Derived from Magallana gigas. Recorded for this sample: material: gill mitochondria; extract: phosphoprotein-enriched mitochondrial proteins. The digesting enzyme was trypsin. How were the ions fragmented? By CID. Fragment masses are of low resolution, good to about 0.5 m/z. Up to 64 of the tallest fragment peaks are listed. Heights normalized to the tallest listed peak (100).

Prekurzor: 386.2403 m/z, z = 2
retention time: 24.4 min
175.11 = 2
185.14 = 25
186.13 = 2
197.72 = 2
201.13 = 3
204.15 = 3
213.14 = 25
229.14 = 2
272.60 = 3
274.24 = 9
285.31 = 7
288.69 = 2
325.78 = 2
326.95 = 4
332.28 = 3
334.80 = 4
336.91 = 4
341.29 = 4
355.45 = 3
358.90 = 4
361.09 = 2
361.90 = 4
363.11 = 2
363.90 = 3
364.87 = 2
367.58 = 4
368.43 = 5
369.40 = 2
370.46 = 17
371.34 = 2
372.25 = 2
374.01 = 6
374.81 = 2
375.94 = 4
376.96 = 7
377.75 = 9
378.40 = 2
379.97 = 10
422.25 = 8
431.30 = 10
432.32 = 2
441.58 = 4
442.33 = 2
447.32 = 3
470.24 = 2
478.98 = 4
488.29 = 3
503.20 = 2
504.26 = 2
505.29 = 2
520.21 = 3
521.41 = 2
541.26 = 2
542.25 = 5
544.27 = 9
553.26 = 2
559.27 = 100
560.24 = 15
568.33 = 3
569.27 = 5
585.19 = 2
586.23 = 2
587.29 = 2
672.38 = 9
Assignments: a(2) (185.14); y(2) (204.15); b(2) (213.14); b(3) (341.29); y(4) (431.30); y(4) iso1 (432.32); y(5)-NH3 (542.25); y(5) (559.27); y(5) iso1 (560.24); b(5) (568.33); y(6) (672.38)
Interpretation: VLQNLGK 80%; alternatively LVNLQGK 10%